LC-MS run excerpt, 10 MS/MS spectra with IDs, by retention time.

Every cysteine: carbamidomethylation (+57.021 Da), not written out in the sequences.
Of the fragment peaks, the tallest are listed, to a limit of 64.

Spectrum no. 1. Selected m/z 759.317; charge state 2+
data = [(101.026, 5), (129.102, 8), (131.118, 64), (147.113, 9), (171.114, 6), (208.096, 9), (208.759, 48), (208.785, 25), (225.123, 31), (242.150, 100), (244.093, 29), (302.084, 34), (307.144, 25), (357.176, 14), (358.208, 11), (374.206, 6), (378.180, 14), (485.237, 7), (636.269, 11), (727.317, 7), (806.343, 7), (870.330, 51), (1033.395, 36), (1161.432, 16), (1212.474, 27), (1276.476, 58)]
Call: LQDQYSM(+15.99)EEACK, confident, 99%
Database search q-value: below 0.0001
Stretches of unproven order: L1-Q2, S6-M7
Peak annotations:
- 129.102: y1-H2O
- 147.113: y1
- 225.123: b2-NH3
- 242.150: b2
- 244.093: int(QD)
- 307.144: y2
- 357.176: b3
- 378.180: y3
- 485.237: b4
- 636.269: y5
- 727.317: precursor-CH4SO(2+)
- 870.330: y7
- 1033.395: y8
- 1276.476: y10

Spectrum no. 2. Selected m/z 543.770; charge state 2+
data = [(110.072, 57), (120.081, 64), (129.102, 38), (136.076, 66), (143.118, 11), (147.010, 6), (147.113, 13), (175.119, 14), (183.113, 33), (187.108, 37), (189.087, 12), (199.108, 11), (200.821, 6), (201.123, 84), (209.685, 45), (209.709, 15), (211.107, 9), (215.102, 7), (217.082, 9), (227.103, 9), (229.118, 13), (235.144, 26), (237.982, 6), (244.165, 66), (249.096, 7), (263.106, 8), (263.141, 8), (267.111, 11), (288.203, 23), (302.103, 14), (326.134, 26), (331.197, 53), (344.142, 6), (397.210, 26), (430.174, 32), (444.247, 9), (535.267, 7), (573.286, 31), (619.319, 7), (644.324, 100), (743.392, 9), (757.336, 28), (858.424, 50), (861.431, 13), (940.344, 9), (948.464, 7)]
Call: EVDVAEAEPK, confident, 99%
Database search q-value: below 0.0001
Stretches of unproven order: E1-V2, A7-E8
Peak annotations:
- 129.102: y1-H2O
- 147.113: y1
- 201.123: a2
- 211.107: b2-H2O
- 229.118: b2
- 244.165: y2
- 326.134: b3-H2O
- 344.142: b3
- 444.247: y4
- 535.267: precursor-NH3(2+)
- 573.286: y5
- 644.324: y6
- 743.392: y7
- 858.424: y8

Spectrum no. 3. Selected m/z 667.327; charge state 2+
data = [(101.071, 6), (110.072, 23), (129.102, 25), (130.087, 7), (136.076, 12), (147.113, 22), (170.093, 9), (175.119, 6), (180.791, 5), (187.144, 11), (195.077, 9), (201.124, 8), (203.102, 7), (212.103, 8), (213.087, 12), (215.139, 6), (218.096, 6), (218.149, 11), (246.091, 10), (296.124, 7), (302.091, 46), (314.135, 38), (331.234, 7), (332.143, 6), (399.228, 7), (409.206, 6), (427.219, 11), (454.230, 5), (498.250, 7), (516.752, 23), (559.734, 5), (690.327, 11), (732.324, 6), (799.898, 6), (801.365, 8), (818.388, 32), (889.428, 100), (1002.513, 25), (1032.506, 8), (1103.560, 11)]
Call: ETTLAQDDEIAK, confident, 99%
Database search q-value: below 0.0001
Stretches of unproven order: E1-T2, D7-E9
Peak annotations:
- 101.071: imm Q
- 129.102: y1-H2O
- 130.087: y1-NH3
- 147.113: y1
- 187.144: int(TL-CO)
- 201.124: y2-NH3
- 203.102: a2
- 213.087: b2-H2O
- 215.139: int(TL)
- 218.149: y2
- 314.135: b3-H2O
- 331.234: y3
- 332.143: b3
- 427.219: b4-H2O
- 498.250: b5-H2O
- 690.327: y6
- 801.365: y7-NH3
- 818.388: y7
- 889.428: y8
- 1002.513: y9
- 1103.560: y10

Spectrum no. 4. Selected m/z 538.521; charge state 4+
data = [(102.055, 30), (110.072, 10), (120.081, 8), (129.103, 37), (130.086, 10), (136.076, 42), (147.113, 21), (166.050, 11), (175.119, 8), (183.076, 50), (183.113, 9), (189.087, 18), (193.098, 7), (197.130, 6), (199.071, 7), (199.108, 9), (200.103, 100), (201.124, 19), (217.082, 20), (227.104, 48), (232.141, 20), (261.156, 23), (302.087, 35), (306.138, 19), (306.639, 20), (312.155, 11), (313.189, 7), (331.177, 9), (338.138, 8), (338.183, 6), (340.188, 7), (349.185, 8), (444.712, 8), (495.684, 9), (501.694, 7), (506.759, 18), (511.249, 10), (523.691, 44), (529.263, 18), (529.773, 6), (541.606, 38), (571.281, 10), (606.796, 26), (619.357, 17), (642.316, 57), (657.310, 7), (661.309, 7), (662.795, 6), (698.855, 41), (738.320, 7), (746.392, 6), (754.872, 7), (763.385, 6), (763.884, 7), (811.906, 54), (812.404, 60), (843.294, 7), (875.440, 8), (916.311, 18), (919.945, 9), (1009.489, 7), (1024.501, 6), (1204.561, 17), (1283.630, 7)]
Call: AQISEPELAAEHEEVKENK, confident, 99%
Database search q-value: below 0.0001
Stretches of unproven order: A1-Q2, S4-E5, E14-E17
Peak annotations:
- 102.055: imm E
- 110.072: imm H
- 129.103: y1-H2O
- 130.086: y1-NH3
- 147.113: y1
- 183.076: b2-NH3
- 183.113: int(IS-H2O)
- 189.087: int(SE-CO)
- 199.071: int(SE-H2O)
- 199.108: int(EP-CO)
- 200.103: b2
- 201.124: int(IS)
- 217.082: int(SE)
- 227.104: int(EP)
- 261.156: y2
- 313.189: b3
- 340.188: int(PEL)
- 506.759: y8(2+)
- 511.249: b5-H2O
- 529.263: b5
- 541.606: y14(3+)
- 571.281: y9(2+)
- 606.796: y10(2+)
- 642.316: y11(2+)
- 698.855: y12(2+)
- 738.320: b7-NH3
- 746.392: y6
- 754.872: y13-NH3(2+)
- 763.385: y13(2+)
- 763.884: y13(2+) iso1
- 811.906: y14(2+)
- 812.404: y14(2+) iso1
- 875.440: y7
- 919.945: y16(2+)
- 1283.630: y11

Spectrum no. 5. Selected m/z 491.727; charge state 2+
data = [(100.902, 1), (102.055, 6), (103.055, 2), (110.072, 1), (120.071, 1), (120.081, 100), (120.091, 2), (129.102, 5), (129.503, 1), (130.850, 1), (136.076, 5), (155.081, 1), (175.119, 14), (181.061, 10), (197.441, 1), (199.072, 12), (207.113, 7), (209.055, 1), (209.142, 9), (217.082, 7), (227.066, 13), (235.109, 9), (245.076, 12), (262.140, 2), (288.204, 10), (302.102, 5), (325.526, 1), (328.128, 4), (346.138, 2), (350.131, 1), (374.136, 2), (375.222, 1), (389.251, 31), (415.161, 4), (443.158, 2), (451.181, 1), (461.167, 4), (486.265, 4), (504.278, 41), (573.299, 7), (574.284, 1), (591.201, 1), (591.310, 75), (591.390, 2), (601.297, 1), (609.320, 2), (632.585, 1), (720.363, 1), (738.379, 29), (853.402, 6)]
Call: EDFSDTLR, confident, 99%
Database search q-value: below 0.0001
Stretches of unproven order: none
Peak annotations:
- 102.055: a1
- 120.081: imm F
- 175.119: y1
- 207.113: int(FS-CO)
- 217.082: a2
- 227.066: b2-H2O
- 235.109: int(FS)
- 245.076: b2
- 288.204: y2
- 374.136: b3-H2O
- 389.251: y3
- 451.181: int(FSDT)
- 461.167: b4-H2O
- 486.265: y4-H2O
- 504.278: y4
- 573.299: y5-H2O
- 574.284: y5-NH3
- 591.310: y5
- 720.363: y6-H2O
- 738.379: y6
- 853.402: y7

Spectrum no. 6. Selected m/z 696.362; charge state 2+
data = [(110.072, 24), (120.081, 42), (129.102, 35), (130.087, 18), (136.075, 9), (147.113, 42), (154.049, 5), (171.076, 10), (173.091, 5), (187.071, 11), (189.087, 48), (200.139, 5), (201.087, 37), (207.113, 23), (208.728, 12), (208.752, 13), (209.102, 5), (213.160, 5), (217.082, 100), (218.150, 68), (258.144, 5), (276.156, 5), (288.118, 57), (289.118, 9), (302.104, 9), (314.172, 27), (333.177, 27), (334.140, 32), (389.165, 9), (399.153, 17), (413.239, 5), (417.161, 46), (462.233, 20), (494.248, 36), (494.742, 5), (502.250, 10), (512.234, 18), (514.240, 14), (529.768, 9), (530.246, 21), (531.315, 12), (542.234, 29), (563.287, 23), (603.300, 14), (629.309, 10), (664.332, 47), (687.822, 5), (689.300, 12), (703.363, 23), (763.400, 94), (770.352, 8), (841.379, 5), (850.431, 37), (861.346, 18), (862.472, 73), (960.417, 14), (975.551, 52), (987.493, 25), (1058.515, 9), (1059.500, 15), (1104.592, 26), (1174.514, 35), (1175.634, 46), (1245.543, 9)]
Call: SEAELVVTTWEK, probable, 90%
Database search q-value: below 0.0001
Protein: CID domain-containing protein (At5g65180, A0A178UAS8)
Position in protein: 36-47
Species: Arabidopsis thaliana
Stretches of unproven order: S1-E2
Peak annotations:
- 129.102: y1-H2O
- 130.087: y1-NH3
- 147.113: y1
- 173.091: int(EA-CO)
- 189.087: a2
- 201.087: int(EA)
- 213.160: int(LV)
- 217.082: b2
- 258.144: y2-H2O
- 276.156: y2
- 288.118: b3
- 314.172: int(AEL)
- 389.165: a4
- 399.153: b4-H2O
- 413.239: int(AELV)
- 417.161: b4
- 462.233: y3
- 502.250: a5
- 512.234: b5-H2O
- 530.246: b5
- 563.287: y4
- 629.309: b6
- 664.332: y5
- 763.400: y6
- 862.472: y7
- 975.551: y8
- 1104.592: y9
- 1175.634: y10
Further peaks fit a co-eluting peptide: DAFAHFGDVVDAK [z=2] - b2 187.071, y2 218.150, y3 333.177, b3 334.140, y5 531.315, b5 542.234, b6 689.300, y7 703.363, y8 850.431, b9 960.417, y9 987.493, b11 1174.514

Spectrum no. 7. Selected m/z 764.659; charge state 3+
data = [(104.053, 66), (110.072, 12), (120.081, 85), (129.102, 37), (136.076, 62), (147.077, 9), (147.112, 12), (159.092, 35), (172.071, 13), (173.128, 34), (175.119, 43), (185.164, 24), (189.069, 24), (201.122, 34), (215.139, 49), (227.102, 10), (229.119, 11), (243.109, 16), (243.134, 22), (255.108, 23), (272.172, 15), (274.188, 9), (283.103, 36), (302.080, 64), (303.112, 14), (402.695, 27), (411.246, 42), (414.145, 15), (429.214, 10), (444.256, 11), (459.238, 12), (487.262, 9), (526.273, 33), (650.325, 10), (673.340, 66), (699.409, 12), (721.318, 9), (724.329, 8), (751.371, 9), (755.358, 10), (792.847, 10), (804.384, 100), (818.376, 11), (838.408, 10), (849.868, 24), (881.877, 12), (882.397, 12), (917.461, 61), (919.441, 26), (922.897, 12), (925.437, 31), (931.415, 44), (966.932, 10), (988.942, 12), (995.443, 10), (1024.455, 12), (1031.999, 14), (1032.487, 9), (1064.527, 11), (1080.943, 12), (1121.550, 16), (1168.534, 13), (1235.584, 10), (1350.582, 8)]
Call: MGNGAYNSM(+15.99)DNGFLMFDHVR, confident, 99%
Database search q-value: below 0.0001
Stretches of unproven order: M1-G2, S8-D10
Peak annotations:
- 104.053: imm M
- 110.072: imm H
- 120.081: imm F
- 136.076: imm Y
- 172.071: int(GN)
- 175.119: y1
- 189.069: b2
- 243.109: int(NGA)
- 274.188: y2
- 303.112: b3
- 402.695: y6(2+)
- 411.246: y3
- 414.145: b5-NH3
- 459.238: y7(2+)
- 526.273: y4
- 673.340: y5
- 792.847: y13(2+)
- 804.384: y6
- 849.868: y14(2+)
- 917.461: y7
- 922.897: y15-NH3(2+)
- 931.415: y15(2+)
- 966.932: y16(2+)
- 995.443: y17(2+)
- 1064.527: y8
- 1121.550: y9
- 1235.584: y10

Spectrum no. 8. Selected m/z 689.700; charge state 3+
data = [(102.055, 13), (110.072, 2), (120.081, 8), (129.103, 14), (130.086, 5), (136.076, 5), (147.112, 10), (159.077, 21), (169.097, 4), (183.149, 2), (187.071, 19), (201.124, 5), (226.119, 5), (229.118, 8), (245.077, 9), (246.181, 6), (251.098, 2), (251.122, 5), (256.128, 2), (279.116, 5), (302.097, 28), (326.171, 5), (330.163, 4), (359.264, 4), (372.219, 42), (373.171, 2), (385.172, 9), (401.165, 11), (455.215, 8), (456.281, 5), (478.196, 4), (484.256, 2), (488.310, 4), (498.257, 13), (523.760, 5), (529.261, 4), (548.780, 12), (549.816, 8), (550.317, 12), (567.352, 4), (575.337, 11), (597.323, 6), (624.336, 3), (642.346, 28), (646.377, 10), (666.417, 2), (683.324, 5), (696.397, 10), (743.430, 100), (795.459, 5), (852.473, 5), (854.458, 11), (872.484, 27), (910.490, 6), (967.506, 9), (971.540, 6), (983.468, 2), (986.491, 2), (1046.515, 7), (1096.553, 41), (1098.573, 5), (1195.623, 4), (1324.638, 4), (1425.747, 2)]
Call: DADVKIPLDEVEPASEIVK, confident, 99%
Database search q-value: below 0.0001
Stretches of unproven order: D1-A2, P7-L8
Peak annotations:
- 102.055: imm E
- 129.103: y1-H2O
- 130.086: y1-NH3
- 147.112: y1
- 159.077: a2
- 169.097: int(PA)
- 187.071: b2
- 201.124: int(LD-CO)
- 229.118: int(LD)
- 245.077: int(DE)
- 246.181: y2
- 256.128: b5-H2O(2+)
- 302.097: b3
- 326.171: int(PLD)
- 330.163: int(SEI)
- 359.264: y3
- 372.219: y7(2+)
- 373.171: a4
- 385.172: int(EPAS)
- 401.165: b4
- 455.215: int(PLDE)
- 456.281: int(DVKI)
- 484.256: b9(2+)
- 488.310: y4
- 498.257: int(PASEI)
- 529.261: b5
- 548.780: b10(2+)
- 575.337: y5
- 597.323: int(PASEIV)
- 624.336: b6-H2O
- 642.346: b6
- 646.377: y6
- 683.324: int(PLDEVE)
- 743.430: y7
- 852.473: b8
- 854.458: y8-H2O
- 872.484: y8
- 967.506: b9
- 971.540: y9
- 1096.553: b10
- 1195.623: b11
- 1425.747: y13

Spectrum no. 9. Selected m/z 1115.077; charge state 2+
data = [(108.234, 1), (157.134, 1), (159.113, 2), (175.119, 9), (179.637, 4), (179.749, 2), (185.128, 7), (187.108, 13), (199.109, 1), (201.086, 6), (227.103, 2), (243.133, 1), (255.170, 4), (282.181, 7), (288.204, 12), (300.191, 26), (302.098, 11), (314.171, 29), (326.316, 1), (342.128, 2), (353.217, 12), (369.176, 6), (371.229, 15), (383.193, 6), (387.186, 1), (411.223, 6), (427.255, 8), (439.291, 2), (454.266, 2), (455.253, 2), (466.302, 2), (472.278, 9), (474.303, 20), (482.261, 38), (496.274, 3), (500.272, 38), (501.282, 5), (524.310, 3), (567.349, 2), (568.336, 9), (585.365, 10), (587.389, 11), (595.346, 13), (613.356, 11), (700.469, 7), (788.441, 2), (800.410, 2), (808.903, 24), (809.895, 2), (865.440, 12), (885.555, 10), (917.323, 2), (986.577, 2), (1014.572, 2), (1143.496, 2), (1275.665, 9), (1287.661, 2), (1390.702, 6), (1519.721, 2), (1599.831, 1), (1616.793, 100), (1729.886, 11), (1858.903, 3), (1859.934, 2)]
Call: SVLAELPEDCTEGQIISVLR, confident, 99%
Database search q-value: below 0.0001
Stretches of unproven order: S1-V2, P7-E8, C10-E12, G13-Q14, S17-V18
Peak annotations:
- 157.134: int(LA-CO)
- 159.113: a2
- 175.119: y1
- 185.128: int(LA)
- 187.108: b2
- 199.109: int(PE-CO)
- 201.086: int(AE)
- 227.103: int(PE)
- 243.133: int(EL)
- 282.181: b3-H2O
- 288.204: y2
- 300.191: b3
- 314.171: int(LAE)
- 342.128: int(PED)
- 353.217: b4-H2O
- 371.229: b4
- 411.223: int(AELP)
- 427.255: int(LAEL)
- 472.278: a5
- 474.303: y4
- 482.261: b5-H2O
- 500.272: b5
- 587.389: y5
- 595.346: b6-H2O
- 613.356: b6
- 700.469: y6
- 808.903: y14(2+)
- 865.440: y15(2+)
- 885.555: y8
- 1275.665: y11
- 1390.702: y12
- 1616.793: y14
- 1729.886: y15
- 1858.903: y16

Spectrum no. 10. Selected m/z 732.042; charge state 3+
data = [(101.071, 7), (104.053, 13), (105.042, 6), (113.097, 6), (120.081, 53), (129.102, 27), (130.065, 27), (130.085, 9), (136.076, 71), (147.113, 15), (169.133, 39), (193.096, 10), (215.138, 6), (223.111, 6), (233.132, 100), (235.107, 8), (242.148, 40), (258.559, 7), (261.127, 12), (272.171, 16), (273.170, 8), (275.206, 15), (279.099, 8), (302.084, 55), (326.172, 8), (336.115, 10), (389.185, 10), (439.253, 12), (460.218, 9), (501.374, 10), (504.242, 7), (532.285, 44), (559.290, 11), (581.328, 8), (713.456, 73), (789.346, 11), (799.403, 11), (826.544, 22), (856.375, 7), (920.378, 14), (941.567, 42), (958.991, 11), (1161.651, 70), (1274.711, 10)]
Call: M(+15.99)IQAVDDMLGYDIPDLLKK, confident, 99%
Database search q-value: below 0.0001
Stretches of unproven order: M1-I2, G10-Y11, P14-D15
Peak annotations:
- 101.071: imm Q
- 104.053: imm M
- 129.102: y1-H2O
- 130.085: y1-NH3
- 136.076: imm Y
- 147.113: y1
- 233.132: a2
- 242.148: int(IQ)
- 261.127: b2
- 275.206: y2
- 279.099: int(YD)
- 326.172: int(DIP)
- 389.185: b3
- 439.253: int(IPDL)
- 460.218: b4
- 501.374: y4
- 559.290: b5
- 581.328: y10(2+)
- 713.456: y6
- 789.346: b7
- 826.544: y7
- 920.378: b8
- 941.567: y8
- 958.991: y17-NH3(2+)
- 1161.651: y10

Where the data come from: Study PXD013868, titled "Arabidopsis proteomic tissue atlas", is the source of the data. The analysed material came from Arabidopsis thaliana. Sample conditions: strain: Columbia-0; genotype: wild type. Enzyme used for proteolysis: trypsin. Fragmentation by HCD; spectra measured on Q Exactive HF.